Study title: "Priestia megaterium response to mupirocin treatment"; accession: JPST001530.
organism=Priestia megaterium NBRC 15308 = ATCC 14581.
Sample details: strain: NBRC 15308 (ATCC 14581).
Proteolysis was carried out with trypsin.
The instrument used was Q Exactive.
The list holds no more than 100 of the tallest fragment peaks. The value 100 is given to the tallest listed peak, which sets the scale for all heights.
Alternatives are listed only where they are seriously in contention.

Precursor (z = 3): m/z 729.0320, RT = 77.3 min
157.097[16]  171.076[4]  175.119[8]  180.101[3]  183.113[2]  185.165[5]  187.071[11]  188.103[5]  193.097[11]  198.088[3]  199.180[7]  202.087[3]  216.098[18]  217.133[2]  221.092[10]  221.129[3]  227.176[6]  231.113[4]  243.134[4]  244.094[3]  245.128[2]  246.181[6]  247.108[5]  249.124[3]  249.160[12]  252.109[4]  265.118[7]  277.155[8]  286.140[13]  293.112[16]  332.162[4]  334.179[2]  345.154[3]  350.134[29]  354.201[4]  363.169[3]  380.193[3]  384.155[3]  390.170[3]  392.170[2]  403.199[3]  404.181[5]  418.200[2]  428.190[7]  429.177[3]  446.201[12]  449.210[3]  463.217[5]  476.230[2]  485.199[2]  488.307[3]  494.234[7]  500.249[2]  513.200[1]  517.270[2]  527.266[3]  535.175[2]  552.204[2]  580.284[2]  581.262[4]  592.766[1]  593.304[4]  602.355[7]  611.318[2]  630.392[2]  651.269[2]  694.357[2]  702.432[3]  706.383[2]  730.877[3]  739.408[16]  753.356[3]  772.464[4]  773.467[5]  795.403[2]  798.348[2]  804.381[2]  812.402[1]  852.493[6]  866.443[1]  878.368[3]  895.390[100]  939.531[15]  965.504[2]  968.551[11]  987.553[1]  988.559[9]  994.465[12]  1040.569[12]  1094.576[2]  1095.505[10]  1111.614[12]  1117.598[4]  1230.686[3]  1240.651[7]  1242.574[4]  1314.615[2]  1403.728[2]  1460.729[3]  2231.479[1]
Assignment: VGEYLYGYEATSLHNELVK
Reliability: almost certain
Next best: none close
Elemental formula: C100H149N23O32; Calculated mass: 2184.0739 Da; Mass error: +0.1 ppm; Protein match: Putative competence-damage inducible protein (cinA, A0A0B6ARR7); Residues: 247-265; Organism: Priestia megaterium
Peak assignments: y2 = 246.18, y4 = 488.31, y5 = 602.36, y6 = 739.41, y7 = 852.49, y8 = 939.53, y9 = 1040.57, y10 = 1111.61, y11 = 1240.65, y12 = 1403.73, y13 = 1460.73, y13++ = 730.88, y14++ = 812.40, b2 = 157.10, b3 = 286.14, b4 = 449.21, y10-NH3 = 1094.58, int GEY = 350.13, int YGY = 384.16, int GEYL = 463.22, int LHNE = 494.23, int YGYE = 513.20